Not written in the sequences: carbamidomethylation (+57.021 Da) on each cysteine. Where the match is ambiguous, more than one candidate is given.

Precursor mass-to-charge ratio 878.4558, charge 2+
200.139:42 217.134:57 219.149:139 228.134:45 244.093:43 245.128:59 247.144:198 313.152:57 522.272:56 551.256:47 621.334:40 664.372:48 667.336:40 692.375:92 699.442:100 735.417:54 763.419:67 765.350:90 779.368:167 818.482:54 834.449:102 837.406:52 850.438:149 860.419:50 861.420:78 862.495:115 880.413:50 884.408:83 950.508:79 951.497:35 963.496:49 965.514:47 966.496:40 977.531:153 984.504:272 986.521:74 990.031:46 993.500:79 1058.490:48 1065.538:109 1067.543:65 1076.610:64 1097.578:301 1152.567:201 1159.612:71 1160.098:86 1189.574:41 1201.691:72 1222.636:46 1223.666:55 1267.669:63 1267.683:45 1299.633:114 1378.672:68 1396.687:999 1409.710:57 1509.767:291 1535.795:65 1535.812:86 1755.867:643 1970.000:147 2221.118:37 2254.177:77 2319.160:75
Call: FVLPFSDSQAFQLTR [high]
Mods: none
Mass error: -1.2 ppm
Matched intensity: 33%
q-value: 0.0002
From protein: Uncharacterized protein (SMACR_09306, A0A8S8ZXR4)
Organism: Sordaria macrospora
Order not fixed by the main ion series: F1-V2, S8-Q9, F11-R15
Peak identities:
200.139 42 unassigned
217.134 57 unassigned
219.149 139 a2
228.134 45 unassigned
244.093 43 unassigned
245.128 59 unassigned
247.144 198 b2
313.152 57 unassigned
522.272 56 unassigned
551.256 47 unassigned
621.334 40 unassigned
664.372 48 y5
667.336 40 unassigned
692.375 92 unassigned
699.442 100 unassigned
735.417 54 y6
763.419 67 unassigned
765.350 90 unassigned
779.368 167 unassigned
818.482 54 unassigned
834.449 102 unassigned
837.406 52 unassigned
850.438 149 unassigned
860.419 50 unassigned
861.420 78 unassigned
862.495 115 unassigned
880.413 50 unassigned
884.408 83 unassigned
950.508 79 y8
951.497 35 unassigned
963.496 49 unassigned
965.514 47 unassigned
966.496 40 unassigned
977.531 153 unassigned
984.504 272 unassigned
986.521 74 unassigned
990.031 46 unassigned
993.500 79 unassigned
1058.490 48 unassigned
1065.538 109 y9
1067.543 65 unassigned
1076.610 64 unassigned
1097.578 301 unassigned
1152.567 201 y10
1159.612 71 unassigned
1160.098 86 unassigned
1189.574 41 unassigned
1201.691 72 unassigned
1222.636 46 unassigned
1223.666 55 unassigned
1267.669 63 unassigned
1267.683 45 unassigned
1299.633 114 y11
1378.672 68 y12-18
1396.687 999 y12
1409.710 57 unassigned
1509.767 291 y13
1535.795 65 unassigned
1535.812 86 unassigned
1755.867 643 unassigned
1970.000 147 unassigned
2221.118 37 unassigned
2254.177 77 unassigned
2319.160 75 unassigned

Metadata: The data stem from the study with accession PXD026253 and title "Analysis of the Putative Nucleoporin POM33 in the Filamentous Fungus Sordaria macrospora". The sample material stems from Sordaria macrospora. Sample conditions: material: mycelium; medium: biomalt maize medium (BMM), liquid; time: 3 days growth; extract: anti-TagRFP-T pulldown, in-gel tryptic digest. enzyme=trypsin. The instrument was Q Exactive HF. Fragments with a clear isotope pattern were recalculated as singly charged ions.